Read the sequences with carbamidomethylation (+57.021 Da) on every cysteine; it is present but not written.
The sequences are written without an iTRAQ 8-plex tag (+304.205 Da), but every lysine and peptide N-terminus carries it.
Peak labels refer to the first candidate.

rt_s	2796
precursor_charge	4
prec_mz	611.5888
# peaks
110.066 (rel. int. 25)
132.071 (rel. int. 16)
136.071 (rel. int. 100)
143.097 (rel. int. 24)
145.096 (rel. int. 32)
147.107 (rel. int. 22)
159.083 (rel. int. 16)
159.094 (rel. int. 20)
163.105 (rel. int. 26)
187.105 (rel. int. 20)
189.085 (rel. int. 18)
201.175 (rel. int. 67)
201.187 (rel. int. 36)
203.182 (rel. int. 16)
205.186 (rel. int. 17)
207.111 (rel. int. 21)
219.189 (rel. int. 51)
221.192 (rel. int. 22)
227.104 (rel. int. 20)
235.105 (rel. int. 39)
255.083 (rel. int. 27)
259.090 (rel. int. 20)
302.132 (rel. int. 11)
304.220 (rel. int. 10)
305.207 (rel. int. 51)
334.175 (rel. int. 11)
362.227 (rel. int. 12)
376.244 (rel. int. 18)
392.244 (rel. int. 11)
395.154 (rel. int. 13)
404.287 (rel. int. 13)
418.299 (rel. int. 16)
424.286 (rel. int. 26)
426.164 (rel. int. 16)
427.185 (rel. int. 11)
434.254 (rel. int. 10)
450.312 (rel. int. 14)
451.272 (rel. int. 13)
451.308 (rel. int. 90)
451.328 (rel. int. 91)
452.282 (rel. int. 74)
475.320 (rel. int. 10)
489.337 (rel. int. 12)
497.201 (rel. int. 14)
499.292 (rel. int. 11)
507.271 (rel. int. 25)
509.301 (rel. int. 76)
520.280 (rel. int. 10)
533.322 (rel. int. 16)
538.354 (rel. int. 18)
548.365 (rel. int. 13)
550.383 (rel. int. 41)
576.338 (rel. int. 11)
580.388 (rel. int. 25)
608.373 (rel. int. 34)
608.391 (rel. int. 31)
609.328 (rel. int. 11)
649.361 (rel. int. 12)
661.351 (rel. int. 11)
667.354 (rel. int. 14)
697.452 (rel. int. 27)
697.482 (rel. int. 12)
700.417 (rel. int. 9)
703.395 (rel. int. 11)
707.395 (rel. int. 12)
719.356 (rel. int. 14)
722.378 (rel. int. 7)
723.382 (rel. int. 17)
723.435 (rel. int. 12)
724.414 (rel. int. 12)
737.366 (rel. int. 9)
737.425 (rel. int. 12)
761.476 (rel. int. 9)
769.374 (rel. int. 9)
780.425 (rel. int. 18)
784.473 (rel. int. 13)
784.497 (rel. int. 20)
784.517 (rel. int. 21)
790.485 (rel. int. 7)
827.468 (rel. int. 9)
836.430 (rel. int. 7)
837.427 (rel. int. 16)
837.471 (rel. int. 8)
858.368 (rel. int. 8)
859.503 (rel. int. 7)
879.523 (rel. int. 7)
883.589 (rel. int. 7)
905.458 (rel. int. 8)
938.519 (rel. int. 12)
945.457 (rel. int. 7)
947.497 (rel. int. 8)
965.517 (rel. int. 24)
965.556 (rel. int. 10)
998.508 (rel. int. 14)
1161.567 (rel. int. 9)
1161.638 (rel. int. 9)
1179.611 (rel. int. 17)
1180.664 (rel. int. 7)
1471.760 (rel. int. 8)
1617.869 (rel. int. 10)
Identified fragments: 424.286 -> a1, 452.282 -> b1, 509.301 -> b2, 550.383 -> y2, 608.373 -> b3, 697.452 -> y3, 784.497 -> y4, 837.427 -> b5, 947.497 -> b6-H2O, 965.517 -> b6, 1161.567 -> b8-H2O, 1179.611 -> b8
Ranking:
* FGVDNQVDFYAVSFVK (0.99)
Modifications: only the fixed ones
Formula: C101[13C]14H171N25[15N]2O31
Monoisotopic mass: 2442.3045 Da
Mass error: +8.8 ppm
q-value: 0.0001
Precursor neutral mass: 2442.326 Da

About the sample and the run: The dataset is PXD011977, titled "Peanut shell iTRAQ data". This sample is of Arachis hypogaea origin. Conditions of this sample: run type: fraction series; material: shell; extract: high-pH reversed-phase peptide fraction; itraq channels: mixed treatment conditions. Digestion of the proteins employed trypsin. The experiment used TripleTOF 5600 as its mass spectrometer.